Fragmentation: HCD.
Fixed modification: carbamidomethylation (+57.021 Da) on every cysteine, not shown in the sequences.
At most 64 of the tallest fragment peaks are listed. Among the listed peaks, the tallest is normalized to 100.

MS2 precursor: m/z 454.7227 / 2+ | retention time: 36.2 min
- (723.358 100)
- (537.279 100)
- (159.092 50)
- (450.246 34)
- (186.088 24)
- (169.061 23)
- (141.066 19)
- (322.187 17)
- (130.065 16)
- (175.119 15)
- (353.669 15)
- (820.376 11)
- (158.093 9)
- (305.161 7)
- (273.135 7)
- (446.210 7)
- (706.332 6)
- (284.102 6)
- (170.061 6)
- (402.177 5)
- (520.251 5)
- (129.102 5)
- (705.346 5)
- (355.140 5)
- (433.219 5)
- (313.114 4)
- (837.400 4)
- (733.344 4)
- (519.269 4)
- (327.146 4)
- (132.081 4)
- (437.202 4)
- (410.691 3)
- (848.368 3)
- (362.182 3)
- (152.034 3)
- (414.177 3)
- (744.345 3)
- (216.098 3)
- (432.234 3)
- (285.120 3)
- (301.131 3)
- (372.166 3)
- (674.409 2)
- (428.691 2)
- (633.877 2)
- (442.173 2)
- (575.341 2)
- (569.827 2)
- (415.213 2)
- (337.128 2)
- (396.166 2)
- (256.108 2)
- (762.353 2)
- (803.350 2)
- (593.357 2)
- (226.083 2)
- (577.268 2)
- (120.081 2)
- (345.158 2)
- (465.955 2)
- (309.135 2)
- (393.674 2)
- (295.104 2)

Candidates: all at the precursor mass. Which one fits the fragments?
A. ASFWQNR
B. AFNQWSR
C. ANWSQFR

Option: C; peptide: ANWSQFR. Matching the b and y ions to the spectrum gives 2 for A, 2 for B and 9 for C.

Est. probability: 99%
Explained peaks:
- 175.12: y1
- 322.19: y2
- 450.25: y3
- 537.28: y4
- 723.36: y5
- 362.18: y5++
- 837.40: y6
- 186.09: b2
- 372.17: b3
- 305.16: y2-NH3
- 432.23: y3-H2O
- 433.22: y3-NH3
- 519.27: y4-H2O
- 520.25: y4-NH3
- 705.35: y5-H2O
- 706.33: y5-NH3
- 353.67: y5-NH3++
- 820.38: y6-NH3
- 410.69: y6-NH3++
- 169.06: b2-NH3
- 355.14: b3-NH3
- 442.17: b4-NH3
- 158.09: a2
- 446.21: p-NH3++
- 216.10: internal SQ
- 273.14: internal NW-CO
- 301.13: internal NW
- 402.18: internal WSQ
- 120.08: Imm-F
- 159.09: Imm-W